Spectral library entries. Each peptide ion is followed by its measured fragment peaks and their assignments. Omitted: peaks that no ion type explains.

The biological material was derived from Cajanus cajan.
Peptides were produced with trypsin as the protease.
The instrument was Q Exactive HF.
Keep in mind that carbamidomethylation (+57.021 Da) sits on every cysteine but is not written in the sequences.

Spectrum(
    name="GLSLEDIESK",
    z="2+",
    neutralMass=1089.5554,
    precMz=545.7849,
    productMz=[130.086,143.118,147.113,171.113,216.134,234.145,240.134,258.144,330.165,345.177,363.187,371.230,573.287,591.300],
    ab=[24,100,43,30,16,97,6,14,12,70,57,15,11,42],
    assignment=["y1-NH3","a2","y1","b2","y2-H2O","y2","b3-H2O","b3","internal-SLE","y3-H2O","y3","b4","y5-H2O","y5"]
)
How sure: secure, 99%

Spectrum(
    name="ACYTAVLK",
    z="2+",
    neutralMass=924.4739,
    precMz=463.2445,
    productMz=[130.086,133.043,136.076,147.113,204.080,232.075,242.186,260.197,272.160,318.145,336.155,359.265,385.245,418.719,427.726,430.302,435.224,478.176,496.186,531.350,676.401,694.413,854.443],
    ab=[27,15,67,47,33,47,11,58,25,70,35,27,10,8,11,26,30,12,7,56,10,100,9],
    assignment=["y1-NH3","imm. C(cam)","imm. Y","y1","a2","b2","y2-H2O","y2","internal-TAV","internal-YTA-H2O","internal-YTA","y3","internal-TAVL","y7-H2O 2+","y7 2+","y4","internal-YTAV","b4-H2O","b4","y5","y6-H2O","y6","y7"]
)
How sure: secure, 99%

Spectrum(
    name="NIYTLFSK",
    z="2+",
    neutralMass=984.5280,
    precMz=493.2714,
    productMz=[130.086,136.076,147.113,200.139,215.139,216.134,228.134,234.145,235.108,247.107,265.119,360.191,378.203,381.212,595.344,758.407],
    ab=[6,31,16,100,12,12,10,38,4,19,7,31,4,41,20,44],
    assignment=["y1-NH3","imm. Y","y1","a2","internal-TL","y2-H2O","b2","y2","internal-FS","internal-YT-H2O","internal-YT","internal-IYT-H2O","internal-IYT","y3","y5","y6"]
)
How sure: secure, 98%

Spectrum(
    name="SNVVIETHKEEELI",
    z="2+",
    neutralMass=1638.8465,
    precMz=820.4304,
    productMz=[174.088,184.072,185.056,202.082,214.119,266.161,273.156,301.150,372.224,383.192,400.219,496.249,513.303,698.342,760.408,897.468,980.502,998.519,1008.548,1109.547,1127.555,1240.644,1266.631,1339.713,1395.677],
    ab=[2,3,6,100,3,3,8,67,2,2,19,3,2,2,12,6,2,9,2,27,7,18,3,7,5],
    assignment=["a2","b2-H2O","b2-NH3","b2","internal-NV","internal-HK","a3","b3","a4","b4-NH3","b4","internal-ETHK","b5","b12 2+","y6","y7","y8-H2O","y8","b9","y9-H2O","y9","y10","b11","y11","b12"]
)
How sure: secure, 99%